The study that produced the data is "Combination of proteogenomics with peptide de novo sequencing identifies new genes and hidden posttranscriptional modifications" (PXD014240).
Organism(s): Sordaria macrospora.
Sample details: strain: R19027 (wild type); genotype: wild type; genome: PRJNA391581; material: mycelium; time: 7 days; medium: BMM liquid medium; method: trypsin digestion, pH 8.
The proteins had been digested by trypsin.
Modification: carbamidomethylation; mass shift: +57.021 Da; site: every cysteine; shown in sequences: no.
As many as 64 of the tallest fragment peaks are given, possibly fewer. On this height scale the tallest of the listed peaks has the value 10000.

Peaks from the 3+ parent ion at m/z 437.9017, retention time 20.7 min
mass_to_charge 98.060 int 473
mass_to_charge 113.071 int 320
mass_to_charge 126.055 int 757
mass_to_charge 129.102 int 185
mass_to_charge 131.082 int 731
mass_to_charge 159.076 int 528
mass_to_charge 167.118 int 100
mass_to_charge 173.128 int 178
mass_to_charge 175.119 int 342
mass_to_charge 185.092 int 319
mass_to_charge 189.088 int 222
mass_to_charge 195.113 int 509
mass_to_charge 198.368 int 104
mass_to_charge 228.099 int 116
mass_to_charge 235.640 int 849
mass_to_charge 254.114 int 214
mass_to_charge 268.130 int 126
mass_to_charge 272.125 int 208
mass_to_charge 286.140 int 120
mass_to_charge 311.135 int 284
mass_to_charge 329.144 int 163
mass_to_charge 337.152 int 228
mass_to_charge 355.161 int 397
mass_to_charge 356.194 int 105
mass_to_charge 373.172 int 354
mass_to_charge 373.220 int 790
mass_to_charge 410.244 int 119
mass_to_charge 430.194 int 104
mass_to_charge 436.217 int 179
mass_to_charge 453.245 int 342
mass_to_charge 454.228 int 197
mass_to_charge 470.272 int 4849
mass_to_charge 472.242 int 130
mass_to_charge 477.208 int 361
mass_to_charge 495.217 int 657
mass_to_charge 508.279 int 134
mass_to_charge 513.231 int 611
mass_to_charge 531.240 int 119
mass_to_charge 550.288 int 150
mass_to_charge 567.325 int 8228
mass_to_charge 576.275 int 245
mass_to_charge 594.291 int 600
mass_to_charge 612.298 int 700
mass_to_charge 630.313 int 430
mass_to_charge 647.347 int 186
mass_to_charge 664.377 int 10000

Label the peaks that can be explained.
175.119 → y1
373.220 → y3
470.272 → y4
235.640 → y4++
567.325 → y5
664.377 → y6
159.076 → b2
356.194 → y3-NH3
453.245 → y4-NH3
647.347 → y6-NH3
228.099 → b3-H2O
329.144 → b4-H2O
430.194 → b5-H2O
531.240 → b6-H2O
630.313 → b7-H2O
131.082 → a2
167.118 → internal-PP-CO
189.088 → internal-TS
195.113 → internal-PP

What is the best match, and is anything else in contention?
GTSTTTVPPPPTR 0.99

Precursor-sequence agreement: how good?
Theory gives m/z 437.9016; the error is then +0.2 ppm.

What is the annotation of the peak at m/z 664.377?
What appears at m/z 664.377 is y6, namely the last 6 residues (PPPPTR), charge 1+.

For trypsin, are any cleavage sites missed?
Missed sites: 0.

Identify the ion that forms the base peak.
m/z: 664.377 | Ion: y6 | Description: the last 6 residues (PPPPTR), charge 1+